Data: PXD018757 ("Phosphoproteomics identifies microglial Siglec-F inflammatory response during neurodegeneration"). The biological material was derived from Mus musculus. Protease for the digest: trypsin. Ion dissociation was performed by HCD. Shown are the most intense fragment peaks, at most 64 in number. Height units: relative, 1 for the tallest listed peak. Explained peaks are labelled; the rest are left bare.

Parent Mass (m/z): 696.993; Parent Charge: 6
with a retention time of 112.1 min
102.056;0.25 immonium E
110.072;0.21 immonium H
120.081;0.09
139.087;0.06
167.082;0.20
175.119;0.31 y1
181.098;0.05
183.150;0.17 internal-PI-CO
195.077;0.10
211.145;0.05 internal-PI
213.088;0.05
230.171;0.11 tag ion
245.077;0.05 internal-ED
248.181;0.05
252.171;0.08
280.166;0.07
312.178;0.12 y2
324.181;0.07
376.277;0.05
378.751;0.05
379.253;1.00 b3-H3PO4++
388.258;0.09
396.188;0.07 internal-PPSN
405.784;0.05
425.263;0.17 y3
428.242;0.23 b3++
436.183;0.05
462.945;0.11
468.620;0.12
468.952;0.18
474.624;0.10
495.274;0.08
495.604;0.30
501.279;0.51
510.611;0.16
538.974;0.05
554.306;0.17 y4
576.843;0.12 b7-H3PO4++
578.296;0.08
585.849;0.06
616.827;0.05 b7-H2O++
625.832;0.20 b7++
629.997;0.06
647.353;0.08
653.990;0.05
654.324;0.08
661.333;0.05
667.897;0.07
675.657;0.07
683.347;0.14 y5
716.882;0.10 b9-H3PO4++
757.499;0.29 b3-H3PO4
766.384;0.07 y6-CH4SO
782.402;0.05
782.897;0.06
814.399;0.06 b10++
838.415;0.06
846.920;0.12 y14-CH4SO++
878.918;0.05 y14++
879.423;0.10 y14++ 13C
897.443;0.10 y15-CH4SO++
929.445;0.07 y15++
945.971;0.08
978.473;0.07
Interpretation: [TMT6plex]-SK[TMT6plex]T[Phospho]PPSNLS[Phospho]PIEDAS[Phospho]PTEELRQAAEM[Oxidation]EELHR 0.65 or [TMT6plex]-S[Phospho]K[TMT6plex]TPPSNLS[Phospho]PIEDAS[Phospho]PTEELRQAAEM[Oxidation]EELHR 0.05 or none of these 0.30
These differ only in where the modification sits.